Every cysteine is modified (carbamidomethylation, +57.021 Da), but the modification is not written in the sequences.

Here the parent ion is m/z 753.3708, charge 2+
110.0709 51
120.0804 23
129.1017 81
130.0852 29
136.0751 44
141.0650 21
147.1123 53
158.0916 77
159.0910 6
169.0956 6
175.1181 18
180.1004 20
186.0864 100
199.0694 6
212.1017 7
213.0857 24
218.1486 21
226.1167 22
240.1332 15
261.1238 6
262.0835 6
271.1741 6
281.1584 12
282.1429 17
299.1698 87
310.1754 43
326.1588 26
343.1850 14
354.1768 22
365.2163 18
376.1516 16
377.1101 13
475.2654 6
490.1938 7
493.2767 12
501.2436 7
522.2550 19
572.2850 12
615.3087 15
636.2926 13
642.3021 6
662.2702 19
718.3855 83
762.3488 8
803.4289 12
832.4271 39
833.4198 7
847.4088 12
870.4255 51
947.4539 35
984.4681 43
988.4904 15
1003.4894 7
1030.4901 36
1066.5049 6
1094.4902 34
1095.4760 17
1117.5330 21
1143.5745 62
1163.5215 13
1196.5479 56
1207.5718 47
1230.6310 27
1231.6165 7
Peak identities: {"147.1123": "y1", "218.1486": "y2", "365.2163": "y3", "493.2767": "y4", "718.3855": "y6", "832.4271": "y7", "947.4539": "y8", "1094.4902": "y9", "1207.5718": "y10", "186.0864": "b2", "299.1698": "b3", "129.1017": "y1-H2O", "130.0852": "y1-NH3", "475.2654": "y4-H2O", "1030.4901": "y9-CH4SO", "1143.5745": "y10-CH4SO", "281.1584": "b3-H2O", "282.1429": "b3-NH3", "158.0916": "a2", "271.1741": "a3", "212.1017": "NP internal", "226.1167": "PQ internal", "261.1238": "LM[Oxidation] internal", "354.1768": "PQQ internal", "376.1516": "LM[Oxidation]D internal", "377.1101": "M[Oxidation]DN internal", "490.1938": "LM[Oxidation]DN internal", "501.2436": "PQQF internal", "120.0804": "imm. F"}
Likeliest peptide: NAILM[Oxidation]DNPQQFAK
Probability correct: 99%
Formula: C65H104N18O21S | Precursor error: -4.9 ppm | Intensity explained: 59% | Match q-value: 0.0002 | Source protein: V-type proton ATPase subunit H (MEDL_20398, A0A8S3RBV9) | Position in protein: 71-83 | Taxon: Mytilus edulis | Measured neutral mass: 1504.727 Da | Residues the ladder does not order: N1-A2, P8-Q9

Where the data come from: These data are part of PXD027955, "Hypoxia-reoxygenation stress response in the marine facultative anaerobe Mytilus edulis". The sample under study is from Mytilus edulis. Sample details: material: digestive gland mitochondria; extract: phosphoprotein enrichment; treatment: normoxic control. Digested with trypsin. Instrument: Q Exactive.